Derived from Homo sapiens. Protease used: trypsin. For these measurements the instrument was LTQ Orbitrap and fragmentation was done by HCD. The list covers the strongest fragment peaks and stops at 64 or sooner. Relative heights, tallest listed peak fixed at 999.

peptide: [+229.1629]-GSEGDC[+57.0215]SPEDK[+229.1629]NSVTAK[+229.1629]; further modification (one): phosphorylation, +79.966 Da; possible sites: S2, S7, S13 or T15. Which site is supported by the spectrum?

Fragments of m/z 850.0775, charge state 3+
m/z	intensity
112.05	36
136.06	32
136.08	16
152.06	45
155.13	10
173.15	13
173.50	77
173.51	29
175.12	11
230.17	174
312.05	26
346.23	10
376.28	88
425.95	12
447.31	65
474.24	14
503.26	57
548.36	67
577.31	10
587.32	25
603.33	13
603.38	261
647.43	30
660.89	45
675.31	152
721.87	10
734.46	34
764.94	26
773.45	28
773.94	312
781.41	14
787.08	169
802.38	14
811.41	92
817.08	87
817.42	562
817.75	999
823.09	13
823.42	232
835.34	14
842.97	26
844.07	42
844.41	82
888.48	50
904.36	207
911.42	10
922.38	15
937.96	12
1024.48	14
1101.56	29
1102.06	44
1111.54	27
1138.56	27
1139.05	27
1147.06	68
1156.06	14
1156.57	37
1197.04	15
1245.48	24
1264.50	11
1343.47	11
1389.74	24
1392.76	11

Result: site S7, [+229.1629]-GSEGDC[+57.0215]S[+79.9663]PEDK[+229.1629]NSVTAK[+229.1629]. On the basis of b3 at 503.26, b5 at 675.31 and b6 at 835.34, the site that fits is S7, not S2. The observation of y7^2 at 603.38, y8^2 at 660.89 and y10^2 at 773.94 is consistent with S7 and inconsistent with S13. ion(s): y3 at 548.36, y7^2 at 603.38 and y10^2 at 773.94 | fits: S7 | does not fit: T15.

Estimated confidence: 0.99
What each peak is:
y1 +K[+229.1629]: 376.28
y2 +A: 447.31
y3 +T: 548.36
y4 +V: 647.43
y5 +S: 734.46
y7^2 +K[+229.1629]N: 603.38
y8^2 +D: 660.89
y10^2 +PE: 773.94
b3 +[+229.1629]-GSE: 503.26
b5 +GD: 675.31
b6 +C[+57.0215]: 835.34
b10: 1343.47
y10-H2O^2: 764.94
y12-H3PO4^2: 888.48
b7-H3PO4: 904.36
b10-H3PO4: 1245.48
a2: 346.23
precursor-H3PO4^3: 817.42
precursor-H2O^3: 844.07
precursor-NH3^3: 844.41
whole tag: 230.17
precursor-H3PO4^3 isotope: 817.75